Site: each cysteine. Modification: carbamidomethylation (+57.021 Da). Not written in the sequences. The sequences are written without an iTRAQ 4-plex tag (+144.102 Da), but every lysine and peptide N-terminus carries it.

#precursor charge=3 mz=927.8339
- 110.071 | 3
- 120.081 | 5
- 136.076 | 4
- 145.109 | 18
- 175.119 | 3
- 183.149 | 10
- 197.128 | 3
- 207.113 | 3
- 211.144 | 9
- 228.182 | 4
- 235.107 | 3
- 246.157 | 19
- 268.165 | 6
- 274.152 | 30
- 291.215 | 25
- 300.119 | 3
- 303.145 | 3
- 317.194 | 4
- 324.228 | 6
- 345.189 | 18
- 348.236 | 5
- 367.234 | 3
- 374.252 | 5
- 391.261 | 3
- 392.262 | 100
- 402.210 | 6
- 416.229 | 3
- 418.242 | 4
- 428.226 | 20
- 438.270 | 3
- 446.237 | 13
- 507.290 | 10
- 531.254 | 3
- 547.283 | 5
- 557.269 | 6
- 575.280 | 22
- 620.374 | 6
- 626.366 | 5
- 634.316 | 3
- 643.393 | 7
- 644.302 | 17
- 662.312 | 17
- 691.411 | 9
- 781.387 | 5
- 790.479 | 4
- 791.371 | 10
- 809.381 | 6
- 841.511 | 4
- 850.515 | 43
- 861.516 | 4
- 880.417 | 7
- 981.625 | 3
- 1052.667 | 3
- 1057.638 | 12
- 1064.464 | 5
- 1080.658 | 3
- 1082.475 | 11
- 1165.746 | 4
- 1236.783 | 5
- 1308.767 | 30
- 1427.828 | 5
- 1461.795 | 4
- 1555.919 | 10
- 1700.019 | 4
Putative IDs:
#1 EATESFASDPILYRPVAVALDTK [99%]
Modifications: only the fixed ones; Calculated mass: 2780.4840 Da; Precursor mass error: -1.5 ppm; Backbone bonds with an ion: 16 of 22; Observed mass: 2780.480 Da; Order taken from the database: S8-D9, P10-R14, P15-V16
Marked peaks:
immonium F: 120.081
immonium Y: 136.076
tag ion: 145.109
int PI-CO: 183.149
int PV: 197.128
int SF-CO: 207.113
int PI: 211.144
int SF: 235.107
a1+: 246.157
int PVA: 268.165
b1+: 274.152
y1+: 291.215
int SDP: 300.119
a2+: 317.194
int PIL: 324.228
b2+: 345.189
int PVAV: 367.234
y2-H2O+: 374.252
y2+: 392.262
a3+: 418.242
b3-H2O+: 428.226
int PVAVA: 438.270
b3+: 446.237
y3+: 507.290
a4+: 547.283
b4-H2O+: 557.269
b4+: 575.280
y4+: 620.374
a5+: 634.316
int PILYR: 643.393
b5-H2O+: 644.302
b5+: 662.312
y5+: 691.411
a6+: 781.387
y6+: 790.479
b6-H2O+: 791.371
b6+: 809.381
y14-H2O++: 841.511
y14++: 850.515
y7+: 861.516
b7+: 880.417
y9+: 1057.638
b9-H2O+: 1064.464
b9+: 1082.475
y14+: 1700.019

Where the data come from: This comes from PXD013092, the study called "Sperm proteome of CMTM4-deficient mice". The sample was sourced from Mus musculus. Recorded for this sample: material: sperm; itraq mix: Cmtm4 knockout and wild type. Enzyme used for proteolysis: trypsin. These spectra were measured on Q Exactive.